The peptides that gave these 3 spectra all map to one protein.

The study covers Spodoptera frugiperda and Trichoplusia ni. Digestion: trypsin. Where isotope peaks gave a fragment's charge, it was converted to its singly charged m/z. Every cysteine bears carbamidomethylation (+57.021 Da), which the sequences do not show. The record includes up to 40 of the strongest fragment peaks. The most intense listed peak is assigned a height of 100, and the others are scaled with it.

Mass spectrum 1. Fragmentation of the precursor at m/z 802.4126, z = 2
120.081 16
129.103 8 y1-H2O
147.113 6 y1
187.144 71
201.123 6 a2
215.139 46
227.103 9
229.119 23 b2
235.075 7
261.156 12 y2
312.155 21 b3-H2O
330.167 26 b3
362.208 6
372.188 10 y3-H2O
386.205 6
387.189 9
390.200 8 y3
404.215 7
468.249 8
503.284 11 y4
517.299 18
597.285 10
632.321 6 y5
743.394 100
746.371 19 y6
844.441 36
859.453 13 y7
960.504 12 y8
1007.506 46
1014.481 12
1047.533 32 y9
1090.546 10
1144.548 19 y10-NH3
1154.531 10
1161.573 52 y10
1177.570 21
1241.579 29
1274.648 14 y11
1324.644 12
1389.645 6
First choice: IDTLNSTLNELENK (0.99)

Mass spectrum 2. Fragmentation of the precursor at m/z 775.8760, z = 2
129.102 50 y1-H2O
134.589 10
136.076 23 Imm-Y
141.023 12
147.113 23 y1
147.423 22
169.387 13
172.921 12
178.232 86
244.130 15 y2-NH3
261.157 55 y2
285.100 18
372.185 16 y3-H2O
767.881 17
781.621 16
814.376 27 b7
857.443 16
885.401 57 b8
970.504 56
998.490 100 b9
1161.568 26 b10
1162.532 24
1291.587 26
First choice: ANRDDIEALYENK (0.99)

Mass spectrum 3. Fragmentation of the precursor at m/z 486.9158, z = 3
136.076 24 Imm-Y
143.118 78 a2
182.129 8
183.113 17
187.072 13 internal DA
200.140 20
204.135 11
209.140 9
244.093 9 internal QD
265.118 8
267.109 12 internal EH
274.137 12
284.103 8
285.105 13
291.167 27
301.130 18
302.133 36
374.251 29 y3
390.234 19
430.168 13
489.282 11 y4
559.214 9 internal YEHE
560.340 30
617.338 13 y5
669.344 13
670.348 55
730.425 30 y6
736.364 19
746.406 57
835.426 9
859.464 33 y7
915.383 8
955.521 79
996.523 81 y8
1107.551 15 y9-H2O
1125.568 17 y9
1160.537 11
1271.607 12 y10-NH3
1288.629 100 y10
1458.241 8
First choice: GIYEHELQDARK (0.99)

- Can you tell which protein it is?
  Lamin-C-like (LOC113501742, A0A7E5WDM1, Trichoplusia ni).

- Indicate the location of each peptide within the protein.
  GIYEHELQDARK (104-115), ANRDDIEALYENK (283-295), IDTLNSTLNELENK (324-337).

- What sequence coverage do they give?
  covered=39; length=614 residues; coverage=6%